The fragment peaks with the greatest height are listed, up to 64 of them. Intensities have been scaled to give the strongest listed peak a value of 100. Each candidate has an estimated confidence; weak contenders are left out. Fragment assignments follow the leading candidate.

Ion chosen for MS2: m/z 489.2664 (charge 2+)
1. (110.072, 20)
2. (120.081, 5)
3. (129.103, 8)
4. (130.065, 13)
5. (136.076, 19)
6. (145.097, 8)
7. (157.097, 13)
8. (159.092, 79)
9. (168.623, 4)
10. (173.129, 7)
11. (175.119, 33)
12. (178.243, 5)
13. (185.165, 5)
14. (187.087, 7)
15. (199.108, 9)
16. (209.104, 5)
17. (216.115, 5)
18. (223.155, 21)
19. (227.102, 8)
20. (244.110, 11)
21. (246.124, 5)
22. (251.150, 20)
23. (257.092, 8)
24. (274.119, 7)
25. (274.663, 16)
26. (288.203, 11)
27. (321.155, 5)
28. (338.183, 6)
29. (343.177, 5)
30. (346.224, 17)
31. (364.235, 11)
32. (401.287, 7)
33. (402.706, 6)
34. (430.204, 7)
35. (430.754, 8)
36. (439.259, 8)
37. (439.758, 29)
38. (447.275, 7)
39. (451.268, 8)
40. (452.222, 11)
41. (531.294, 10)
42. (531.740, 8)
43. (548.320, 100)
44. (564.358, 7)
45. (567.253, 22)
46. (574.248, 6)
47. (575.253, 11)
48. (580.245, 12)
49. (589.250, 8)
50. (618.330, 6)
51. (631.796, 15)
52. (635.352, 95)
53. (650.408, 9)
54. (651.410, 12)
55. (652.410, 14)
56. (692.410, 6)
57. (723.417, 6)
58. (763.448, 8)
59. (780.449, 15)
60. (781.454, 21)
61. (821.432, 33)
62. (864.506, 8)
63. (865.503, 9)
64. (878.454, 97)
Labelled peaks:
ion	m/z
y1 +R	175.119
y2 +Y	338.183
y3 +L	451.268
y4 +P	548.320
y4^2	274.663
y5 +S	635.352
y6 +W	821.432
y7 +G	878.454
b2 +VG	157.097
b3 +W	343.177
b4 +S	430.204
y2-17	321.155
y4-17	531.294
y5-17	618.330
y6-17^2	402.706
a2	129.103
int GW-28	216.115
int GW	244.110
int WS-28	246.124
int WS	274.119
imm. Y	136.076
imm. W	159.092
Rank 1: VGWSPLYR
How sure: near certain
Also possible: nothing close
Monoisotopic mass: 976.5131 Da; Bonds covered: 7 of 7; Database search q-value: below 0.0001; Measured neutral mass: 976.518 Da
Probably co-isolated: HIITSSIEHHAVLHTAQYLLR (5+), giving b2 251.150, y2 288.203, b3 364.235, y3 401.287, y5 692.410, y6 763.448

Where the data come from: The sample derives from Moorella thermoacetica ATCC 39073. Sample conditions: strain: ATCC 39073. Digestion protease: trypsin. Recorded with HCD fragmentation (instrument: Orbitrap Fusion Lumos).